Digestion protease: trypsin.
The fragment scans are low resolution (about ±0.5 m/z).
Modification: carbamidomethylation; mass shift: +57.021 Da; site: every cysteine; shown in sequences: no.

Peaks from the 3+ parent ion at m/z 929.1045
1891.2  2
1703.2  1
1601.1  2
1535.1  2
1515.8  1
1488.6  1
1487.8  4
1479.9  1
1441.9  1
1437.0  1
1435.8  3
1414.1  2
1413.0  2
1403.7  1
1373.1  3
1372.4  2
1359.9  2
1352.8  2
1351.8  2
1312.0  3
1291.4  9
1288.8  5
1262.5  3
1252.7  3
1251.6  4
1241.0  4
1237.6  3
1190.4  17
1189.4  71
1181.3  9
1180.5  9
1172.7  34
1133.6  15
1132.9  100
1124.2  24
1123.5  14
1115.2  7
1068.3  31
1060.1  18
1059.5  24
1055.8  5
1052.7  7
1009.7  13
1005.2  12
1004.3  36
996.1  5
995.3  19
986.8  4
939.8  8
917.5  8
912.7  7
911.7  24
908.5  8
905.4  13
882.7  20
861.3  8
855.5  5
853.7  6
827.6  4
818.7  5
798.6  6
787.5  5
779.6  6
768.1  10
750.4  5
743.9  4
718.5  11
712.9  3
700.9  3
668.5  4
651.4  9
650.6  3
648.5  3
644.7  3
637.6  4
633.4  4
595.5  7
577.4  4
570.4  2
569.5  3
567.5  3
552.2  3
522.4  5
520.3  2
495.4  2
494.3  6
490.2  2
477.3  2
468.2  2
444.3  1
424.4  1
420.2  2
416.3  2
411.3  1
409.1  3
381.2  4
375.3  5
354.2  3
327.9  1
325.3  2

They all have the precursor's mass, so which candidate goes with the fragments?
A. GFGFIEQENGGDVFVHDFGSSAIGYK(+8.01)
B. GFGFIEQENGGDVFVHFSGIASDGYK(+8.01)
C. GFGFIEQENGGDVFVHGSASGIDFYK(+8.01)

B (GFGFIEQENGGDVFVHFSGIASDGYK(+8.01)). b and y ion matches: 24 for A, 30 for B and 26 for C.

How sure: very strong
Identified fragments:
y_21++ 1132.9
y_11 or y_22++ 1189.4
y_19++ 1004.3
y_20++ 1068.3
y_20-NH3++ or y_20-H2O++ 1059.5
y_17++ 882.7
y_19-H2O++ or y_19-NH3++ 995.3
y_21-H2O++ 1123.5
y_9 905.4
y_13++ 718.5
y_14++ 768.1
y_22-NH3++ or y_22-H2O++ 1180.5
b_6 651.4
y_24++ 1291.4
y_24+++ 861.3
y_18++ 939.8
b_8 908.5
y_10 1052.7
a_5 494.3
b_5 522.4
y_3 375.3
b_6-H2O 633.4
y_5 577.4
b_12 1251.6
y_6 648.5
y_13 1435.8
b_4 409.1
b_12 iso1 1252.7
y_23++ 1262.5
y_13 iso1 1437.0